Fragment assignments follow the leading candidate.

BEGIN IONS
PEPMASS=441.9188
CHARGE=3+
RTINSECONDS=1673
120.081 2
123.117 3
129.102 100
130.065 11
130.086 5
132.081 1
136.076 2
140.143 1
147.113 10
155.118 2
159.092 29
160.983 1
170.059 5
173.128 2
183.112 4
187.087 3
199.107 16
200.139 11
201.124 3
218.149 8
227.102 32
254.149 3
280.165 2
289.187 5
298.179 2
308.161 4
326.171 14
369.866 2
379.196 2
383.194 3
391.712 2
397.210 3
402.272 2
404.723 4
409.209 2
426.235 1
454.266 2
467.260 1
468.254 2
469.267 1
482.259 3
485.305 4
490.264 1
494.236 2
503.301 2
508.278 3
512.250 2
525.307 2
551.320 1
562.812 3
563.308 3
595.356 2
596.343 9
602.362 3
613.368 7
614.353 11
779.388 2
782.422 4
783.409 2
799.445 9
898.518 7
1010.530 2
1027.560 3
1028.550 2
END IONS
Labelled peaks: y1 +K = 147.113; y2 +A = 218.149; y3 +A = 289.187; y4 +L = 402.272; y5 +T[Dehydrated] = 485.305; y6 +Q = 613.368; y7 +W = 799.445; y8 +V = 898.518; y9 +E = 1027.560; y10^2 +P = 562.812; b2 +AK = 200.139; b4 +PE = 426.235; b5 +V = 525.307; y1-H2O = 129.102; y1-NH3 = 130.086; y2-NH3 = 201.124; y6-H2O = 595.356; y6-NH3 = 596.343; y6-H2O^2 = 298.179; y7-NH3 = 782.422; y7-NH3^2 = 391.712; y9-NH3 = 1010.530; b2-NH3 = 183.112; b3-NH3 = 280.165; b4-NH3 = 409.209; b5-NH3 = 508.278; b5-H2O^2 = 254.149; internal PEV-H2O = 308.161; internal PEV = 326.171; internal KPEV = 454.266; internal PEVW = 512.250; imm(W) = 159.092; y10^2 M+1 = 563.308
Candidates:
1) AKPEVWQT[Dehydrated]LAAK | 90%
Calculated mass: 1322.7347 Da | Backbone bonds with an ion: 10 of 11 | Protein match: 23S rRNA (guanine(745)-N(1))-methyltransferase (rlmA, P36999)

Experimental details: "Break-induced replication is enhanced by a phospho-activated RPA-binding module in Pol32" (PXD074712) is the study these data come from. Organisms in this study: Escherichia coli and Saccharomyces cerevisiae. Conditions of this sample: material: recombinant Trx-Pol32 RBM (aa 248-264) fusion protein expressed in E. coli; treatment: in vitro kinase reaction with TAP-tagged Cka2. Protein cleavage by trypsin. Fragmentation was carried out by HCD, with Orbitrap Exploris 480 as the instrument.